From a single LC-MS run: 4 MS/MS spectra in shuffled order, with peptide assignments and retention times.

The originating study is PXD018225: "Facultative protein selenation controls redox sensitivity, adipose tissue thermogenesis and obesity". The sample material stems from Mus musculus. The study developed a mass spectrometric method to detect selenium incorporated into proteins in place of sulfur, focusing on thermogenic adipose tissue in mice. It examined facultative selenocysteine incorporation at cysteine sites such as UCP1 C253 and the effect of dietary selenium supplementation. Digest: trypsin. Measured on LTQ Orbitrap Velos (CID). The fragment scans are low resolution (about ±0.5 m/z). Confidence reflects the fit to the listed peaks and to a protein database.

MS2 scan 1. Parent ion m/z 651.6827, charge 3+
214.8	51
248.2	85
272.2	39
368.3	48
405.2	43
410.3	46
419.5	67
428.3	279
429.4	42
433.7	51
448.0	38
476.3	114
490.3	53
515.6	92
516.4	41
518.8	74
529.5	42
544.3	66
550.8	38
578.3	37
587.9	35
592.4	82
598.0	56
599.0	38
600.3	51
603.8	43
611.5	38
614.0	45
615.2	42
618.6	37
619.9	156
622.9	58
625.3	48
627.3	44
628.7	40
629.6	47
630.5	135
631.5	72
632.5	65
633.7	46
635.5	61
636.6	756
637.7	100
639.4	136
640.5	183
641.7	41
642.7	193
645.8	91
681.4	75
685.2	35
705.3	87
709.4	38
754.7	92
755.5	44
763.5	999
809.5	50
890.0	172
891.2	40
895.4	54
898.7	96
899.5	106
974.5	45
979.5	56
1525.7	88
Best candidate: [TMT6plex]-ANEHQGIGFLNDPRR (secure)
Peak assignments:
| m/z | ion |
|---|---|
| 763.5 | b12(2+) |
| 636.6 | y11(2+) |
| 428.3 | y3 |
| 890.0 | b14(2+) |
| 639.4 | y5-H2O |
| 899.5 | y7-H2O |
| 645.8 | parent-H2O(3+) |
| 1525.7 | b12 |
| 705.3 | y12(2+) |
| 592.4 | b9(2+) |
| 681.4 | b4 |
| 518.8 | b8(2+) |
| 979.5 | b7 |
| 490.3 | b7(2+) |
| 433.7 | b6(2+) |
| 214.8 | y3(2+) |
| 809.5 | b5 |
| 410.3 | y3-H2O |
| 974.5 | y8 |
| 405.2 | b5(2+) |
| 429.4 | y3 M+1 |
| 272.2 | y4(2+) |
Eluted at 17.0 min

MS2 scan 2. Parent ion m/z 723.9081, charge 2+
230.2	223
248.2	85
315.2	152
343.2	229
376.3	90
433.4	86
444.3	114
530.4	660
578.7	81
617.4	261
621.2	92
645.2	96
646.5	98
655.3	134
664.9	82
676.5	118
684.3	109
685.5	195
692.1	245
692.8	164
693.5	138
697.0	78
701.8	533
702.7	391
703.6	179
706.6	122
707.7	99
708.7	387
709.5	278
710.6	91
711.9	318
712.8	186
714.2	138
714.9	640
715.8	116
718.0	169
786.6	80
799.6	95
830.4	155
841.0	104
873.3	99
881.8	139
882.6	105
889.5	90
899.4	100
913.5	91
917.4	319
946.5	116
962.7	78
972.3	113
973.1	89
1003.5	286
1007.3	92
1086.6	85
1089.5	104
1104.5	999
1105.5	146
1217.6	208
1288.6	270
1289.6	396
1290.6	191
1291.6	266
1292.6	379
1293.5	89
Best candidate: [TMT6plex]-ITGC[Nethylmaleimide]TSPGK[TMT6plex] (secure)
Peak assignments:
| m/z | ion |
|---|---|
| 1104.5 | y8 |
| 530.4 | y3 |
| 714.9 | parent-H2O(2+) |
| 917.4 | b6 |
| 1003.5 | y7 |
| 617.4 | y4 |
| 343.2 | b1 |
| 830.4 | b5 |
| 315.2 | a1 |
| 1105.5 | y8 M+1 |
| 946.5 | y6 |
| 444.3 | b2 |
| 899.4 | b6-H2O |
| 376.3 | y1 |
| 889.5 | a6 |
Eluted at 23.7 min

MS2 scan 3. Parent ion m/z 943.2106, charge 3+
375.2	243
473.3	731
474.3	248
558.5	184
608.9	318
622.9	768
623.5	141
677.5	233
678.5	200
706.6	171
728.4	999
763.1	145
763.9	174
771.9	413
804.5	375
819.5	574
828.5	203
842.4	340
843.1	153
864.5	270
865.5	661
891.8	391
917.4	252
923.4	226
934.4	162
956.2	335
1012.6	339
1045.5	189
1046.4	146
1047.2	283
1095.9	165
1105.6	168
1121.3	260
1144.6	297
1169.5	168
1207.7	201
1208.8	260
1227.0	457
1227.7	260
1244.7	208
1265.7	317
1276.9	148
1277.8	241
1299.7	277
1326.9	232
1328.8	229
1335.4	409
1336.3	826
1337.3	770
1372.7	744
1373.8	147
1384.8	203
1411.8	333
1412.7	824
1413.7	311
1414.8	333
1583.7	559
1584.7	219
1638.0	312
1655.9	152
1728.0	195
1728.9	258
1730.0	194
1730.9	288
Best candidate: [TMT6plex]-K[TMT6plex]GNK[TMT6plex]EPNPMVQLSVQDVTR (secure)
Peak assignments:
| m/z | ion |
|---|---|
| 728.4 | b7(2+) |
| 622.9 | b5(2+) |
| 1372.7 | y12 |
| 1583.7 | y14 |
| 1227.0 | b16(2+) |
| 891.8 | b10(2+) |
| 804.5 | y7 |
| 842.4 | b9(2+) |
| 1012.6 | b12(2+) |
| 956.2 | b11(2+) |
| 1144.6 | y10 |
| 1047.2 | b13-H2O(2+) |
| 1121.3 | y18(2+) |
| 917.4 | y8 |
| 375.2 | y3 |
| 1584.7 | y14 M+1 |
| 1244.7 | b5 |
| 1045.5 | y9 |
| 558.5 | b4(2+) |
| 1169.5 | b15(2+) |
| 1105.6 | b14(2+) |
| 1276.9 | b17(2+) |
| 1373.8 | y12 M+1 |
| 1046.4 | y9 M+1 |
Eluted at 30.3 min

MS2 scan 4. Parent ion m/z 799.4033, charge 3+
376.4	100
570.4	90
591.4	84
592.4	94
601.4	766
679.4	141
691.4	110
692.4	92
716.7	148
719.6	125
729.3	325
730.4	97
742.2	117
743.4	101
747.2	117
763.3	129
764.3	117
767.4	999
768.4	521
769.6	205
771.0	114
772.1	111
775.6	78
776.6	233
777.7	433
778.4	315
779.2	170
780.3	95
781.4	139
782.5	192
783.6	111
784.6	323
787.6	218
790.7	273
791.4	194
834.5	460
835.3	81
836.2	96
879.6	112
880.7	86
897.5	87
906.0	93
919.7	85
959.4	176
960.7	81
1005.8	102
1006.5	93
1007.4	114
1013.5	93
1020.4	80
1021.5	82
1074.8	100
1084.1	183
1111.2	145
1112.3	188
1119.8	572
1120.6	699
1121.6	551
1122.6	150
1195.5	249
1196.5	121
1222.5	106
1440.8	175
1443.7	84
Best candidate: [TMT6plex]-GVC[Nethylmaleimide]DK[TMT6plex]DSSGWSC[Nethylmaleimide]SK[TMT6plex] (secure)
Peak assignments:
| m/z | ion |
|---|---|
| 601.4 | b6(2+) |
| 834.5 | y10(2+) |
| 729.3 | b4 |
| 778.4 | y4 |
| 1195.5 | y8 |
| 716.7 | b9(2+) |
| 679.4 | b8-H2O(2+) |
| 1196.5 | y8 M+1 |
| 691.4 | y3 |
| 1005.8 | y12(2+) |
| 376.4 | y1 |
| 730.4 | b4 M+1 |
| 1021.5 | y6 |
Eluted at 37.3 min